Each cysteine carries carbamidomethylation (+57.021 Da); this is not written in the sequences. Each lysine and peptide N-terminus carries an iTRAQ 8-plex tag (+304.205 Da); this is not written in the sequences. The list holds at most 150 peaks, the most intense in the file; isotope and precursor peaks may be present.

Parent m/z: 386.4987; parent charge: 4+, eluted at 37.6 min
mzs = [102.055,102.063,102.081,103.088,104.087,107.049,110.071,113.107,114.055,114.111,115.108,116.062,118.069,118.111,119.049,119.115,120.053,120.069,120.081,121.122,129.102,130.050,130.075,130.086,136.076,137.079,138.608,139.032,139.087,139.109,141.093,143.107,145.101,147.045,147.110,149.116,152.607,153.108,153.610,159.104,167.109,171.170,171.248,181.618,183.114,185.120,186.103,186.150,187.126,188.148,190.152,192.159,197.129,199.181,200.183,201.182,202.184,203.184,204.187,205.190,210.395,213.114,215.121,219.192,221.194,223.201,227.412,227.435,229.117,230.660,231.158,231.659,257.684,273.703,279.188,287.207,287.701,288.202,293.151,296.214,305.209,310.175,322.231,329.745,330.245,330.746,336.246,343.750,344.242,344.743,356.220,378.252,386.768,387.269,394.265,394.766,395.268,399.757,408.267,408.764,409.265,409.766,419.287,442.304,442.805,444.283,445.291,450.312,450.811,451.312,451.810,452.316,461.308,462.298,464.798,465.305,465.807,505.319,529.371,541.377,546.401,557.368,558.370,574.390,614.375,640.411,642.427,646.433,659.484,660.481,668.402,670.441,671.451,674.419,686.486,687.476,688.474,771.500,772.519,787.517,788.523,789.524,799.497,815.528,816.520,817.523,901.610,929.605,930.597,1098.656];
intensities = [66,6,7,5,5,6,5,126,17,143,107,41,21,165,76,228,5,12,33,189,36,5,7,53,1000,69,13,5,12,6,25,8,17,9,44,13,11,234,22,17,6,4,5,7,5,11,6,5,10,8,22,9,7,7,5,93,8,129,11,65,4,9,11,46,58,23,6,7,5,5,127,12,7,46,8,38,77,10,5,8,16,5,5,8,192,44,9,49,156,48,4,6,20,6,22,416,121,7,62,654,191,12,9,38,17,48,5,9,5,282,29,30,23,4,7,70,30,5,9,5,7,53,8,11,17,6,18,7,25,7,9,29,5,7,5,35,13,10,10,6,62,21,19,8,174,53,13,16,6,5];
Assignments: 136.076 is imm(Y); 408.764 is b4^2; 451.312 is y1; 119.115 is tag reporter; 409.265 is b4^2 isotope; 121.122 is tag reporter; 816.520 is b4; 118.111 is tag reporter; 344.242 is b3^2; 114.111 is tag reporter; 231.158 is b1^2; 113.107 is tag reporter; 115.108 is tag reporter; 287.701 is b2^2; 465.305 is b5^2; 137.079 is imm(Y) isotope; 102.055 is imm(E); 788.523 is a4; 817.523 is b4 isotope; 557.368 is b2-NH3; 344.743 is b3^2 isotope; 687.476 is b3; 452.316 is y1 isotope; 465.807 is b5^2 isotope; 670.441 is b3-NH3; 659.484 is a3; 461.308 is b1; 789.524 is a4 isotope; 799.497 is b4-NH3; 614.375 is y2; 305.209 is intact tag; 929.605 is b5; 688.474 is b3 isotope; 901.610 is a5; 231.659 is b1^2 isotope; 409.766 is b4^2 2nd isotope; 574.390 is b2; 288.202 is b2^2 isotope; 279.188 is b2-NH3^2; 558.370 is b2-NH3 isotope; 399.757 is b4-H2O^2; 660.481 is a3 isotope; 546.401 is a2; 671.451 is b3-NH3 isotope
Candidates: {"RLIELYK": "99%"}
Modifications: only the fixed ones; Elemental formula: C58[13C]14H123N17[15N]2O17; Error: -6.3 ppm; Cleavages seen: 6 of 6; Residues the ladder does not order: none

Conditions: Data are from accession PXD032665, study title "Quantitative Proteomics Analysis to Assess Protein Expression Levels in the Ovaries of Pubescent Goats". Source organism: Capra hircus. Conditions of this sample: strain: Anhui white goat; material: ovary; itraq mix: prepubertal and pubertal ovaries. Digestion: trypsin. MS used: Q Exactive HF.